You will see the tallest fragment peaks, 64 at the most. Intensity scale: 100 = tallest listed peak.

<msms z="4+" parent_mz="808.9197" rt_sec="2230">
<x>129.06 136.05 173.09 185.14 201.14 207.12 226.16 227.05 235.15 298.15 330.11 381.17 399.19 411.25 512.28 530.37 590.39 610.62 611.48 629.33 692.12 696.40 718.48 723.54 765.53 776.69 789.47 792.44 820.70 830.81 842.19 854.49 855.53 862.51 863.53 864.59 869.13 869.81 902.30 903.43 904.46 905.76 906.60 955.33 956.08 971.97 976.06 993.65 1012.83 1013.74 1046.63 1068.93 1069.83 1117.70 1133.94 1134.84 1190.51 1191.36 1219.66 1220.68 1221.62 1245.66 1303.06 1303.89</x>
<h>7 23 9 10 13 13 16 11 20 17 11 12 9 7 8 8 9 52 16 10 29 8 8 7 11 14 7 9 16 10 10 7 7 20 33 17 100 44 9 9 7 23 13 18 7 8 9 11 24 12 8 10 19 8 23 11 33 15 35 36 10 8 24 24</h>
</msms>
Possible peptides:
* MPTVTVPQLELDVGLGHEAQAGEAAKSEGGIK (prob. 99%)
Modifications: none | Molecular formula: C139H230N38O48S | Precursor mass error: +1.6 ppm | Share of listed intensity explained: 38% | Backbone bonds with an ion: 17 of 31 | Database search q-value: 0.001 | Protein match: Periaxin (Prx, O55103) | Protein's organism: Mus musculus | Neutral mass: 3231.650 Da | Order not shown by the fragments: M1-T3, V4-T5, P7-Q8, G14-L15, G16-H17, E18-A19, G22-A24, S27-K32
Peak annotations: y(1)-18 129.06, a(2) 201.14, b(3) 330.11, b(4)-18 411.25, b(5)-18 512.28, b(5) 530.37, y(6) 590.39, b(6) 629.33, y(7) 718.48, y(15)(2+) 723.54, y(8) 789.47, y(17)(2+) 820.70, b(8) 854.49, y(26)(3+) 869.13, y(19)(2+) 905.76, y(20)(2+) 955.33, y(21)(2+) 1012.83, y(11) 1046.63, y(22)(2+) 1068.93, y(12) 1117.70, y(23)(2+) 1133.94, y(24)(2+) 1190.51, y(13) 1245.66, y(26)(2+) 1303.06

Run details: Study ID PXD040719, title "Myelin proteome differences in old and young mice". This one is from Mus musculus. Sample conditions: strain: C57BL/6J; material: sciatic nerve myelin fraction (pooled nerves); extract: myelin isolated by sucrose gradient ultracentrifugation. Digestion protease: trypsin. Mass spectrometer Orbitrap Fusion Lumos, fragmentation HCD. Expect fragment mass errors of up to 0.5 m/z.